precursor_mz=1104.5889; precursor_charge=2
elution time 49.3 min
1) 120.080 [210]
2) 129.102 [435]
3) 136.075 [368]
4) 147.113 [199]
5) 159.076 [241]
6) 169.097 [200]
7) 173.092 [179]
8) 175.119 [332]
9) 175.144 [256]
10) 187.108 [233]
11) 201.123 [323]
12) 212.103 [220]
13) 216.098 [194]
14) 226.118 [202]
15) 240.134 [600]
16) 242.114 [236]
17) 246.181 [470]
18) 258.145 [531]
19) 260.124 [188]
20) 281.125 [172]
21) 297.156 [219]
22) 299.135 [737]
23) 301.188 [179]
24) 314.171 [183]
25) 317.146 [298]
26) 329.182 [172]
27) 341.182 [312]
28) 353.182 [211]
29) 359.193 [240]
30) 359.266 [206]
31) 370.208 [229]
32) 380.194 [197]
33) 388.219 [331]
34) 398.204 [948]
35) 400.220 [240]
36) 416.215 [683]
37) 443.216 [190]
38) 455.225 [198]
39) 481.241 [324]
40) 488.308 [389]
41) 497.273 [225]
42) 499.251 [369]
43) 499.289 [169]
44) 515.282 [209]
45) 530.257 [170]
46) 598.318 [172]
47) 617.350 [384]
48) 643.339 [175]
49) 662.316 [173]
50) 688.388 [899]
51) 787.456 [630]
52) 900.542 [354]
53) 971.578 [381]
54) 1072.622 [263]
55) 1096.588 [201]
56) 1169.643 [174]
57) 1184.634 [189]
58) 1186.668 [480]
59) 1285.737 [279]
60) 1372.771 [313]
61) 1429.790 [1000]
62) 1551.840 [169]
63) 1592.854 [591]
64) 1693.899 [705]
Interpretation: VSATGVTYGSVNTAIVAE[+14.0157]E[+14.0157]LAK 0.40
Measured neutral mass: 2207.163 Da
Labelled peaks: y14 (1429.790); b5-18 (398.204); y6 (688.388); y16 (1693.899); b5 (416.215); y7 (787.456); b3-18 (240.134); y15 (1592.854); b3 (258.145); y11 (1186.668); y1-18 (129.102); y5 (617.350); y9 (971.578); imm(Y) (136.075); y8 (900.542); a5 (388.219); y2-17 (201.123); y13 (1372.771); b4-18 (341.182); internal-SATG (317.146); y12 (1285.737); y10 (1072.622); internal-SA (159.076); internal-NTAI (400.220); b4 (359.193); internal-SAT-18 (242.114); b2 (187.108); b6-18 (497.273); b6 (515.282); b2-18 (169.097); y1 (147.113); internal-NT (216.098); internal-SAT (260.124); internal-VAE[+14.0157] (314.171); internal-AT (173.092); y11-17 (1169.643); internal-ATGV (329.182); b7-18 (598.318)

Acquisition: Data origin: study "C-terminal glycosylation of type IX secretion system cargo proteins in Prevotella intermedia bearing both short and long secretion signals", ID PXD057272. This sample is of Prevotella intermedia ATCC 25611 = DSM 20706 origin. Recorded for this sample: strain: ATCC 25611; medium: brain-heart infusion and tryptic soy broth with hemin, vitamin K and cysteine; time: 24 h growth. enzyme=trypsin. Instrument for these spectra: Orbitrap Fusion Lumos.